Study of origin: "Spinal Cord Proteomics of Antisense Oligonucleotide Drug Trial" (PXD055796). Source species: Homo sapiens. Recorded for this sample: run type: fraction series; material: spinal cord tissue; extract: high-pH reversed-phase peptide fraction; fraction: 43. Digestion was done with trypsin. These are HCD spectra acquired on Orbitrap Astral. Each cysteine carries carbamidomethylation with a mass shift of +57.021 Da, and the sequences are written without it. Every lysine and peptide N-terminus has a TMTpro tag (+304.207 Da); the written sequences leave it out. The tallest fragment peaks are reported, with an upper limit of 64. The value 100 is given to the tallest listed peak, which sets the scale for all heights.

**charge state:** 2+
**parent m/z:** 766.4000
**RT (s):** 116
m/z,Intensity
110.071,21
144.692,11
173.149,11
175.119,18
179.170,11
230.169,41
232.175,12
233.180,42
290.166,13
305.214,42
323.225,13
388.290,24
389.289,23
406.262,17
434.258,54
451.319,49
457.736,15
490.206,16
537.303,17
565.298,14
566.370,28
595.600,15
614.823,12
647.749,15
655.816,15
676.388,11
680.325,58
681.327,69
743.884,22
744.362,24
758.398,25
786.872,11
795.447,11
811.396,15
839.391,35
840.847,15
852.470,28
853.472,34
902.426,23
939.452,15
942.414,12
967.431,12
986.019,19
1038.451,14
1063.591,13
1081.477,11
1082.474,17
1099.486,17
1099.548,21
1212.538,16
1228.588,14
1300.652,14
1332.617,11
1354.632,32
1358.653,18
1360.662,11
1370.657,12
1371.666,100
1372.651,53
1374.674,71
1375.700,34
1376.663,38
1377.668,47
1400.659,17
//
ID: EMDGTENK (near certain, 99%)
Mods: only the fixed ones; Formula: C51[13C]14H108N12[15N]4O23S; Theoretical neutral mass: 1530.7845 Da; Precursor mass error: +0.6 ppm; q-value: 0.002; Protein match: Alpha-enolase (ENO1, P06733); Protein positions: 96-103; Taxon: Homo sapiens; Specificity: one end was not made by the enzyme
Peak labels: 305.21 intact tag; 406.26 a1; 434.26 b1; 451.32 y1; 537.30 a2; 565.30 b2; 676.39 y3-H2O; 680.33 b3; 795.45 y4; 852.47 y5; 967.43 b6; 1081.48 b7